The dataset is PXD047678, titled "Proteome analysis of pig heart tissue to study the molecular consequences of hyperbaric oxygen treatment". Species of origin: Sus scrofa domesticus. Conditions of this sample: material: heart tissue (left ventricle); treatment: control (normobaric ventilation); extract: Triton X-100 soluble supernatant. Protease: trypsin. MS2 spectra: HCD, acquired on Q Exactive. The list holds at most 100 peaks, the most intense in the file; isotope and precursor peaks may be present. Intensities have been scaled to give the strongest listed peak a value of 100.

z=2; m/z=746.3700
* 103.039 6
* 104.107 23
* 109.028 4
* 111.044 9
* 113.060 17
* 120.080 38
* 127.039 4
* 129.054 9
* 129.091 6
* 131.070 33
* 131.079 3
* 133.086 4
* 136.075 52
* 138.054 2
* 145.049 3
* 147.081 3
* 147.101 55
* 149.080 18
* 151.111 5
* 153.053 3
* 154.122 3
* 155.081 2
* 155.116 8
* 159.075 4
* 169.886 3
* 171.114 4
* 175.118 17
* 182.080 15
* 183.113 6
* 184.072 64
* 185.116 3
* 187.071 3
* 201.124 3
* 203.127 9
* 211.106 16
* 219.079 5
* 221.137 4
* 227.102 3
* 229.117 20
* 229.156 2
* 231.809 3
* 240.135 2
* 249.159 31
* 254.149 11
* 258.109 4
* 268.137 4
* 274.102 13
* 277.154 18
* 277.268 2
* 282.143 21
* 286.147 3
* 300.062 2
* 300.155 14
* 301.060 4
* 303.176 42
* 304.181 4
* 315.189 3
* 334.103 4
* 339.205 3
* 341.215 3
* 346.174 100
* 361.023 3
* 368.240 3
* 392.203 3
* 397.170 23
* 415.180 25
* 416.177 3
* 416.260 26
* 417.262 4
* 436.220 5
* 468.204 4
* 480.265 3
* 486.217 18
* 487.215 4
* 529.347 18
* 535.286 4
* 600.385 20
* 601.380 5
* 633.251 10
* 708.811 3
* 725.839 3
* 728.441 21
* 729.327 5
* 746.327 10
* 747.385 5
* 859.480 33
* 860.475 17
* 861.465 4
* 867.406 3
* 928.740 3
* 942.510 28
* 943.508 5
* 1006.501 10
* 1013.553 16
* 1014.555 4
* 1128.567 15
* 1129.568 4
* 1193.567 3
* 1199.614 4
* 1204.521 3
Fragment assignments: y1 (175.118), y3 (303.176), y4 (416.260), y5 (529.347), y6 (600.385), y7 (728.441), y8 (859.480), y9 (1006.501), b2 (229.117), b3 (300.155), b4 (415.180), b5 (486.217), b6 (633.251), y3-NH3 (286.147), y9-CH4SO (942.510), y10-CH4SO (1013.553), y12-CH4SO (1199.614), b2-H2O (211.106), b3-H2O (282.143), b4-H2O (397.170), b5-H2O (468.204), a2 (201.124), internal ADA (258.109), internal SAD (274.102), internal DAM[Oxidation] (334.103), y3+i (304.181), y4+i (417.262), y9-CH4SO+i (943.508), y10-CH4SO+i (1014.555)
Ranking:
1. [Formyl]-ISADAM[Oxidation]MQALLGAR (50%)
2. IS[Formyl]ADAM[Oxidation]MQALLGAR (35%)
Too few site-determining ions to place the modification firmly.